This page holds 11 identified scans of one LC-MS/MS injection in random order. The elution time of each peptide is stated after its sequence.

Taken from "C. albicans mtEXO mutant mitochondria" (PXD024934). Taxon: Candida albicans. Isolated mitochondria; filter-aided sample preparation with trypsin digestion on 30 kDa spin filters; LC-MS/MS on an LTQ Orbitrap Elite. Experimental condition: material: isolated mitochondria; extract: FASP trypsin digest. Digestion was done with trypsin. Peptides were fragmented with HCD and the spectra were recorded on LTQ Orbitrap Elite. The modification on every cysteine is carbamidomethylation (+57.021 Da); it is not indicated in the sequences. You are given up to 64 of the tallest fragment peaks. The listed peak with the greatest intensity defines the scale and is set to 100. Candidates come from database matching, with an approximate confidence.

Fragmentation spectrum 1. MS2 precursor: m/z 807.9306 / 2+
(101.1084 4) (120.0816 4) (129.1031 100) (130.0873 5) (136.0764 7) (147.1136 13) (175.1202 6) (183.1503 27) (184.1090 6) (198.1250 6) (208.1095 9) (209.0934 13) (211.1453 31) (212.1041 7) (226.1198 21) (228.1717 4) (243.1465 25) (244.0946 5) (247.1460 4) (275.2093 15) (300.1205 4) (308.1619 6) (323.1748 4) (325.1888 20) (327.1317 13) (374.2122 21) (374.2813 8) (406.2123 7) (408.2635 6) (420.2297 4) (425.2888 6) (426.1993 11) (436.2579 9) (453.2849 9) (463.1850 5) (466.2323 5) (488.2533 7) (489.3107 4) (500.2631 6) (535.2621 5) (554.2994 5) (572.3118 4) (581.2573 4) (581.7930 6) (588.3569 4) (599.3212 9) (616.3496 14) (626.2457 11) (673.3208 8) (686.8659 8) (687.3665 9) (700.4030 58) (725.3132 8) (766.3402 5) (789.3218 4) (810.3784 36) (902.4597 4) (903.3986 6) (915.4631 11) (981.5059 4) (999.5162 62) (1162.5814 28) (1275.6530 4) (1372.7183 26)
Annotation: 147.1136 (y(1) +K) | 275.2093 (y(2) +K) | 374.2813 (y(3) +V) | 489.3107 (y(4) +D) | 700.4030 (y(6) +PN) | 902.4597 (y(8) +SD) | 999.5162 (y(9) +P) | 500.2631 (y(9)^2+) | 1162.5814 (y(10) +Y) | 581.7930 (y(10)^2+) | 1372.7183 (y(12) +PI) | 686.8659 (y(12)^2+) | 243.1465 (b(2) +KN) | 453.2849 (b(4) +PI) | 616.3496 (b(5) +Y) | 915.4631 (b(8) +PSD) | 129.1031 (y(1)-18) | 130.0873 (y(1)-17) | 981.5059 (y(9)-18) | 226.1198 (b(2)-17) | 323.1748 (b(3)-17) | 436.2579 (b(4)-17) | 599.3212 (b(5)-17) | 101.1084 (a(1)) | 425.2888 (a(4)) | 588.3569 (a(5)) | 183.1503 (internal PI-28) | 184.1090 (internal NP-28) | 211.1453 (internal PI) | 212.1041 (internal NP) | 228.1717 (internal VK) | 300.1205 (internal PSD) | 325.1888 (internal NPI) | 327.1317 (internal DPN) | 374.2122 (internal PIY) | 426.1993 (internal PNDV) | 463.1850 (internal YPSD) | 488.2533 (internal NPIY) | 554.2994 (internal PNDVK) | 626.2457 (internal PSDPND) | 673.3208 (internal PIYPSD) | 136.0764 (imm(Y)) | 687.3665 (y(12)^2+ M+1)
Match: KNPIYPSDPNDVKK
Assignment confidence: 99%
Alternatives: none
tR = 30.5 min

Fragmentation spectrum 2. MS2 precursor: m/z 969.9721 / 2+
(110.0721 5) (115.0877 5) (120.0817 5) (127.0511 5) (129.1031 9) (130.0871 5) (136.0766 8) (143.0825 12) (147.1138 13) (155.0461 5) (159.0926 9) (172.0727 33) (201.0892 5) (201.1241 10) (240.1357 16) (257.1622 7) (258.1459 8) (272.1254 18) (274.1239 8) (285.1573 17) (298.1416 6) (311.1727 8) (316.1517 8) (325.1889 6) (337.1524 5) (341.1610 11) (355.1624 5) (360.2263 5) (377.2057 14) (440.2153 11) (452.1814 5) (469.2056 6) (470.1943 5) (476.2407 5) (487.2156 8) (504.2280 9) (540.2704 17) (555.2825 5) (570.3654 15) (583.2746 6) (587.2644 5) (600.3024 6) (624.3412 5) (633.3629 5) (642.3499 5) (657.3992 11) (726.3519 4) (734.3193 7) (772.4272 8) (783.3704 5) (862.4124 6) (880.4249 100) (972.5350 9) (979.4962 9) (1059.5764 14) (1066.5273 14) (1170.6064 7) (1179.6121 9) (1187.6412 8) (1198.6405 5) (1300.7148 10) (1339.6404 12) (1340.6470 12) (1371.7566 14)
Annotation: 147.1138 (y(1) +K) | 377.2057 (y(3) +TE) | 540.2704 (y(4) +Y) | 726.3519 (y(5) +W) | 783.3704 (y(6) +G) | 880.4249 (y(7) +P) | 979.4962 (y(8) +V) | 1066.5273 (y(9) +S) | 1179.6121 (y(10) +L) | 1339.6404 (y(11) +C) | 172.0727 (b(2) +GN) | 285.1573 (b(3) +I) | 487.2156 (b(5) +SD) | 600.3024 (b(6) +I) | 129.1031 (y(1)-18) | 130.0871 (y(1)-17) | 258.1459 (y(2)-18) | 862.4124 (y(7)-18) | 155.0461 (b(2)-17) | 355.1624 (b(4)-17) | 469.2056 (b(5)-18) | 470.1943 (b(5)-17) | 583.2746 (b(6)-17) | 257.1622 (a(3)) | 201.1241 (internal IS) | 274.1239 (internal IC) | 298.1416 (internal ISD-18) | 316.1517 (internal ISD) | 341.1610 (internal PGW) | 504.2280 (internal PGWY) | 734.3193 (internal PGWYTE) | 136.0766 (imm(Y)) | 159.0926 (imm(W)) | 1340.6470 (y(11) M+1)
Match: GNISDICLSVPGWYTEK
Assignment confidence: 99%
Alternatives: none
tR = 126.8 min

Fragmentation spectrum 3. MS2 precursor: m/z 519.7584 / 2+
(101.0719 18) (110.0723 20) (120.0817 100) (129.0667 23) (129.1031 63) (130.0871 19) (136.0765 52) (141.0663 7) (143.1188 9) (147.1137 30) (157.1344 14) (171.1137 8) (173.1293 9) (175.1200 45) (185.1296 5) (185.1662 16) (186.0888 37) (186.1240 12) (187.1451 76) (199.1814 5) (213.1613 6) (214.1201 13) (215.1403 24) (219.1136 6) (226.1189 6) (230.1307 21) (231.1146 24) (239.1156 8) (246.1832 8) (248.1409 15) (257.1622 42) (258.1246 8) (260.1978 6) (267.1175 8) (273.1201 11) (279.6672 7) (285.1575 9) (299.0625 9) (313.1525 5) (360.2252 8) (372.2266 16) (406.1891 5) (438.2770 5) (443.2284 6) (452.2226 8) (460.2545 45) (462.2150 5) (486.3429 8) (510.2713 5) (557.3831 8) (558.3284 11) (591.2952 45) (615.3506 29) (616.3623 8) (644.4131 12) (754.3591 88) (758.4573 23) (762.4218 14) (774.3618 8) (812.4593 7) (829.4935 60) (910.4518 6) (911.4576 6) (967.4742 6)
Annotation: 175.1200 (y(1) +R) | 460.2545 (y(4) +GLD) | 591.2952 (y(5) +M) | 754.3591 (y(6) +Y) | 910.4518 (y(8) +GV) | 967.4742 (y(9) +G) | 129.0667 (b(2) +AG) | 186.0888 (b(3) +G) | 285.1575 (b(4) +V) | 273.1201 (y(2)-17) | 443.2284 (y(4)-17) | 101.0719 (a(2)) | 257.1622 (a(4)) | 214.1201 (internal GGV) | 136.0765 (imm(Y)) | 911.4576 (y(8) M+1)
Match: AGGVYMGLDR
Assignment confidence: 99%
Alternatives: none
Apparently also in the isolation window: QFFGPTNVK [z=2] - 147.1137 (y(1)) | 246.1832 (y(2)) | 360.2252 (y(3)) | 558.3284 (y(5)) | 615.3506 (y(6)) | 762.4218 (y(7))
tR = 56.7 min

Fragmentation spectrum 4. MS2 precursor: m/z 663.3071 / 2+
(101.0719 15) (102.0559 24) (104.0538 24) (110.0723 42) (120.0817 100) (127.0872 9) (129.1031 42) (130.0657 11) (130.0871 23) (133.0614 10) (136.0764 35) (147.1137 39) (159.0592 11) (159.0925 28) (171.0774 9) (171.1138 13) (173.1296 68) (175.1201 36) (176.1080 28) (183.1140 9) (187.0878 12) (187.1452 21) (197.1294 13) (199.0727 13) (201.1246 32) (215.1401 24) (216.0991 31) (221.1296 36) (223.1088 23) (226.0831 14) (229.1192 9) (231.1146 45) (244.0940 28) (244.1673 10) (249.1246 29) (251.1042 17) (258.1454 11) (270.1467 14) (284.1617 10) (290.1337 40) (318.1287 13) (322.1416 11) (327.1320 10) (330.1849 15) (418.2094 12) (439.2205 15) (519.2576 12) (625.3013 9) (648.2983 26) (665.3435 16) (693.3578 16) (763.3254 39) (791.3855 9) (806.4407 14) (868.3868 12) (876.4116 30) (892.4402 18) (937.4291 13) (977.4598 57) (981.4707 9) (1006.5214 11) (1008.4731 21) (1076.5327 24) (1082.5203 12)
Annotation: 147.1137 (y(1) +K) | 439.2205 (y(3) +YE) | 625.3013 (y(4) +W) | 868.3868 (y(6) +DQ) | 981.4707 (y(7) +L) | 1082.5203 (y(8) +T) | 244.0940 (b(2) +NE) | 129.1031 (y(1)-18) | 130.0871 (y(1)-17) | 258.1454 (y(2)-18) | 226.0831 (b(2)-18) | 327.1320 (b(3)-18) | 216.0991 (a(2)) | 101.0719 (imm(Q)) | 102.0559 (imm(E)) | 136.0764 (imm(Y)) | 159.0925 (imm(W))
Match: NETLDQWYEK
Assignment confidence: 99%
Alternatives: none
Apparently also in the isolation window: FTVTLDETNER [z=2] - 175.1201 (y(1)) | 249.1246 (b(2)) | 418.2094 (y(3)) | 519.2576 (y(4)) | 648.2983 (y(5)) | 763.3254 (y(6)) | 876.4116 (y(7)) | 977.4598 (y(8)) | 1076.5327 (y(9))
tR = 72.9 min

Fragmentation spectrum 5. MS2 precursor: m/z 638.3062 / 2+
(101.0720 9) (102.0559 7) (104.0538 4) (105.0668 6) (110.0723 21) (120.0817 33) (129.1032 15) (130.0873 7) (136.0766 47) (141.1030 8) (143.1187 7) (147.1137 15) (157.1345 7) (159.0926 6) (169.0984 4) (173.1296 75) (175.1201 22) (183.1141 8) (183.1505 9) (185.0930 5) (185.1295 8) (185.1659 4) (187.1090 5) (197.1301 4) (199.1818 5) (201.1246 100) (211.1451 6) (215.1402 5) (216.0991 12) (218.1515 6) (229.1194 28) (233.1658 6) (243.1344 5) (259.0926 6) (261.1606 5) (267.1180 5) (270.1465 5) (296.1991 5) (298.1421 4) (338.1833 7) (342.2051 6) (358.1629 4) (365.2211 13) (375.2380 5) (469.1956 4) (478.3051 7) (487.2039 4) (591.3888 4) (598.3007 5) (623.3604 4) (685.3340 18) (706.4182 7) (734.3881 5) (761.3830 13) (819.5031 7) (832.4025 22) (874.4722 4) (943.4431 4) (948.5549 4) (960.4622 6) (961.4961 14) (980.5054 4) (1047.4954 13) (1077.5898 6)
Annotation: 175.1201 (y(1) +R) | 598.3007 (y(4) +FFE) | 685.3340 (y(5) +S) | 832.4025 (y(6) +F) | 960.4622 (y(7) +Q) | 1047.4954 (y(8) +S) | 229.1194 (b(2) +DL) | 943.4431 (y(7)-17) | 298.1421 (b(3)-18) | 201.1246 (a(2)) | 101.0720 (imm(Q)) | 102.0559 (imm(E)) | 120.0817 (imm(F))
Match: DLSQFSFFER
Assignment confidence: 99%
Alternatives: none
tR = 130.3 min

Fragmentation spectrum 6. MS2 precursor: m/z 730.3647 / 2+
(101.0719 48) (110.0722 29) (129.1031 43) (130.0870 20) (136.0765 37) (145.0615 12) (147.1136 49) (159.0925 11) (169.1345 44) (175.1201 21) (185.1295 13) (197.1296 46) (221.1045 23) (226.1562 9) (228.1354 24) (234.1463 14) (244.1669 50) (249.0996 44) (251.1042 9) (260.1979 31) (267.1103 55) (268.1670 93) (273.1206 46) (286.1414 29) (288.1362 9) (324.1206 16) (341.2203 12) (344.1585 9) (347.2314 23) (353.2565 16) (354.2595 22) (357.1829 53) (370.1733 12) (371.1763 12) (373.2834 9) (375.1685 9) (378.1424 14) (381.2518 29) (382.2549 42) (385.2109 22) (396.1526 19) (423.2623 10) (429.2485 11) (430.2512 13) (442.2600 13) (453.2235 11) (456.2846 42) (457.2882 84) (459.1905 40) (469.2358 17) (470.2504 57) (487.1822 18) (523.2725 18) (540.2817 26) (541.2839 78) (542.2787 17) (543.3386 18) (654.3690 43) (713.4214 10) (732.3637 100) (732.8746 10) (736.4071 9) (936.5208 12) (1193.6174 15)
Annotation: 147.1136 (y(1) +K) | 260.1979 (y(2) +L) | 423.2623 (y(3) +Y) | 736.4071 (y(6) +QNA) | 936.5208 (y(8) +SI) | 1193.6174 (y(10) +EQ) | 267.1103 (b(2) +EH) | 396.1526 (b(3) +E) | 129.1031 (y(1)-18) | 130.0870 (y(1)-17) | 249.0996 (b(2)-18) | 378.1424 (b(3)-18) | 101.0719 (imm(Q)) | 110.0722 (imm(H)) | 136.0765 (imm(Y))
Match: EHEQSIQNAYLK
Assignment confidence: 99%
Alternatives: none
tR = 41.3 min

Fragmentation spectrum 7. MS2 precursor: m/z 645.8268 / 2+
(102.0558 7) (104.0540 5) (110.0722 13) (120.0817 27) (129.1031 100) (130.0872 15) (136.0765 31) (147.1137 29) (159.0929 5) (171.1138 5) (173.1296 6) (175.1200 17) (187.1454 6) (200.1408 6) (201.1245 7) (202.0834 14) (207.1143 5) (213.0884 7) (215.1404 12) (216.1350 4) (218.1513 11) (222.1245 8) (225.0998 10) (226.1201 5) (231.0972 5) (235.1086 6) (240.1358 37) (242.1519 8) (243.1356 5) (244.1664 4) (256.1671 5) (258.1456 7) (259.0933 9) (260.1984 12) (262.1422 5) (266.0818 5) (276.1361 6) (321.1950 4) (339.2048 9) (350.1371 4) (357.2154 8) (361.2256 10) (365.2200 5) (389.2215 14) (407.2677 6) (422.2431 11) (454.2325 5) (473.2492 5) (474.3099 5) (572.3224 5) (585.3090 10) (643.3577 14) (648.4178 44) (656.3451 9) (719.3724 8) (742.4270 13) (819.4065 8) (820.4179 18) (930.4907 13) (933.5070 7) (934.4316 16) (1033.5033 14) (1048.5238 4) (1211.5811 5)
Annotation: 147.1137 (y(1) +K) | 218.1513 (y(2) +A) | 365.2200 (y(3) +F) | 422.2431 (y(4) +G) | 585.3090 (y(5) +Y) | 656.3451 (y(6) +A) | 819.4065 (y(7) +Y) | 934.4316 (y(8) +D) | 1033.5033 (y(9) +V) | 258.1456 (b(2) +EK) | 357.2154 (b(3) +V) | 129.1031 (y(1)-18) | 130.0872 (y(1)-17) | 200.1408 (y(2)-18) | 201.1245 (y(2)-17) | 240.1358 (b(2)-18) | 339.2048 (b(3)-18) | 454.2325 (b(4)-18) | 102.0558 (a(1)) | 276.1361 (internal GFA) | 350.1371 (internal DYA) | 120.0817 (imm(F)) | 136.0765 (imm(Y))
Match: EKVDYAYGFAK
Assignment confidence: 99%
Alternatives: none
tR = 53.0 min

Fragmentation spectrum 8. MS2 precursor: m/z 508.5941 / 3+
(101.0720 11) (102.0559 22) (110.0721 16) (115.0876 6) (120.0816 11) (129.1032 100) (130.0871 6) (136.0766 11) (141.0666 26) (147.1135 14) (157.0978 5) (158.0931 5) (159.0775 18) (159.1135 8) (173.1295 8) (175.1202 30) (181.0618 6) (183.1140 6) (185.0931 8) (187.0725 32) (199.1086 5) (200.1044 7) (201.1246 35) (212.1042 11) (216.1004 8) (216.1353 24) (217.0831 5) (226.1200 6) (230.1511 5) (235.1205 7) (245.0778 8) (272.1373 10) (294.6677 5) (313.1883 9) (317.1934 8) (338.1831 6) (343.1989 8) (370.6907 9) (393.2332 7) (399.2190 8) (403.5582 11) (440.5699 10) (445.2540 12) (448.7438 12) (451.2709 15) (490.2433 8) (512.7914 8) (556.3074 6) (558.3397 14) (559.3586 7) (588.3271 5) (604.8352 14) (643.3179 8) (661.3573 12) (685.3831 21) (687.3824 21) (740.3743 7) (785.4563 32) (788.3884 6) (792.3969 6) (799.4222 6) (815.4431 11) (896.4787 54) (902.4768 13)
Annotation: 175.1202 (y(1) +R) | 338.1831 (y(2) +Y) | 451.2709 (y(3) +L) | 588.3271 (y(4) +H) | 294.6677 (y(4)^2+) | 685.3831 (y(5) +P) | 343.1989 (y(5)^2+) | 799.4222 (y(6) +N) | 896.4787 (y(7) +P) | 448.7438 (y(7)^2+) | 512.7914 (y(8)^2+ +K) | 556.3074 (y(9)^2+ +S) | 604.8352 (y(10)^2+ +P) | 403.5582 (y(10)^3+) | 187.0725 (b(2) +AD) | 158.0931 (y(1)-17) | 159.0775 (a(2)) | 313.1883 (internal PSK) | 102.0559 (imm(E)) | 110.0721 (imm(H)) | 136.0766 (imm(Y))
Match: ADEPSKPNPHLYR
Assignment confidence: 99%
Alternatives: none
Apparently also in the isolation window: LSQEIQAAR [z=2] - 201.1246 (b(2)) | 317.1934 (y(3)) | 445.2540 (y(4)) | 558.3397 (y(5)) | 687.3824 (y(6)) | 815.4431 (y(7)) | 902.4768 (y(8))
tR = 29.9 min

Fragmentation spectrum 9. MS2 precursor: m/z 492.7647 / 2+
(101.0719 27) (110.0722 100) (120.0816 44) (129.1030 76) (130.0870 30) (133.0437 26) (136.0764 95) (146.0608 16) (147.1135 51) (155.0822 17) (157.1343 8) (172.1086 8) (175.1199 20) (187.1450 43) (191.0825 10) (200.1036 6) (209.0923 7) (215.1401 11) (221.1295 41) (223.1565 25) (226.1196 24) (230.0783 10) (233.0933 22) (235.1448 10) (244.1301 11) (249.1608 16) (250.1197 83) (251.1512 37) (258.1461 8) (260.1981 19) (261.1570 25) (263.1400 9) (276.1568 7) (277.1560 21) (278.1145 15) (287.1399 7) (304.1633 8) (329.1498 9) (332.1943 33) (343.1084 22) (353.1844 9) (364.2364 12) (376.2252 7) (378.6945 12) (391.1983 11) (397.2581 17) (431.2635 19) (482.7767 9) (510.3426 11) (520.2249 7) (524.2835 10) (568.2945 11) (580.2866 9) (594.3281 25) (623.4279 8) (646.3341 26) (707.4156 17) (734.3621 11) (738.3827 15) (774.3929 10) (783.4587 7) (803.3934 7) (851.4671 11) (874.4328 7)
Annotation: 147.1135 (y(1) +K) | 261.1570 (y(2) +N) | 332.1943 (y(3) +A) | 431.2635 (y(4) +V) | 594.3281 (y(5) +Y) | 707.4156 (y(6) +L) | 278.1145 (b(2) +NY) | 391.1983 (b(3) +L) | 129.1030 (y(1)-18) | 130.0870 (y(1)-17) | 244.1301 (y(2)-17) | 250.1197 (a(2)) | 376.2252 (internal LYV) | 136.0764 (imm(Y))
Match: NYLYVANK
Assignment confidence: 99%
Alternatives: none
Apparently also in the isolation window: QACLLHLK [z=2] - 200.1036 (b(2)) | 260.1981 (y(2)) | 397.2581 (y(3)) | 510.3426 (y(4)) | 623.4279 (y(5)) | 783.4587 (y(6))
tR = 45.8 min

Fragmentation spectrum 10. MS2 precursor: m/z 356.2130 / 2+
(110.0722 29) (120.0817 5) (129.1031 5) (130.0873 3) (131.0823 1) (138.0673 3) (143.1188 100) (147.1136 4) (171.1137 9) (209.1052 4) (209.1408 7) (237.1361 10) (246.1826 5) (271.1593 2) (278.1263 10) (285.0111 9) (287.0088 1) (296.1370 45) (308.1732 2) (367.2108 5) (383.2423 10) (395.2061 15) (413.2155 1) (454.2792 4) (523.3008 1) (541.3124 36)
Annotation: 147.1136 (y(1) +K) | 246.1826 (y(2) +V) | 383.2423 (y(3) +H) | 454.2792 (y(4) +A) | 541.3124 (y(5) +S) | 271.1593 (y(5)^2+) | 171.1137 (b(2) +GI) | 129.1031 (y(1)-18) | 130.0873 (y(1)-17) | 523.3008 (y(5)-18) | 143.1188 (a(2)) | 209.1052 (internal AH) | 209.1408 (internal HV-28) | 237.1361 (internal HV) | 278.1263 (internal SAH-18) | 296.1370 (internal SAH) | 308.1732 (internal AHV) | 395.2061 (internal SAHV) | 110.0722 (imm(H))
Match: GISAHVK
Assignment confidence: 99%
Alternatives: none
tR = 20.8 min

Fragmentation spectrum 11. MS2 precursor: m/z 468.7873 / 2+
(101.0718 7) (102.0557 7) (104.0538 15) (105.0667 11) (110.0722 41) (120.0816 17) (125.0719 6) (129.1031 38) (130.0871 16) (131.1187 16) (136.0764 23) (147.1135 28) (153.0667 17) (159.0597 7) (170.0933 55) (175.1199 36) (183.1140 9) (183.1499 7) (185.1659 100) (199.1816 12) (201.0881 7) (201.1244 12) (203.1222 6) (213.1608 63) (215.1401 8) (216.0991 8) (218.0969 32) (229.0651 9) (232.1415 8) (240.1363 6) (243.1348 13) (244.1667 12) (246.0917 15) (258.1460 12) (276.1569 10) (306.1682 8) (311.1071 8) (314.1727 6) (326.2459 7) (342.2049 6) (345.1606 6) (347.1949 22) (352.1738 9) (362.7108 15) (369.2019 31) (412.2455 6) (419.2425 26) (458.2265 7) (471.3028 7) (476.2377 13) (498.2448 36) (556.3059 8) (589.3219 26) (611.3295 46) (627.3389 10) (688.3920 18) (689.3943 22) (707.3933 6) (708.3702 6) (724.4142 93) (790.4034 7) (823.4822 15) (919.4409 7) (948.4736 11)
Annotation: 175.1199 (y(1) +R) | 232.1415 (y(2) +G) | 369.2019 (y(3) +H) | 498.2448 (y(4) +E) | 611.3295 (y(5) +L) | 306.1682 (y(5)^2+) | 724.4142 (y(6) +L) | 362.7108 (y(6)^2+) | 823.4822 (y(7) +V) | 412.2455 (y(7)^2+) | 213.1608 (b(2) +IV) | 326.2459 (b(3) +L) | 352.1738 (y(3)-17) | 707.3933 (y(6)-17) | 185.1659 (a(2)) | 215.1401 (internal LE-28) | 243.1348 (internal LE) | 102.0557 (imm(E)) | 110.0722 (imm(H))
Match: IVLLEHGR
Assignment confidence: 99%
Alternatives: none
Apparently also in the isolation window: NMVLEAEK [z=2] - 147.1135 (y(1)) | 246.0917 (b(2)) | 276.1569 (y(2)) | 345.1606 (b(3)) | 347.1949 (y(3)) | 476.2377 (y(4)) | 589.3219 (y(5)) | 688.3920 (y(6))
tR = 38.1 min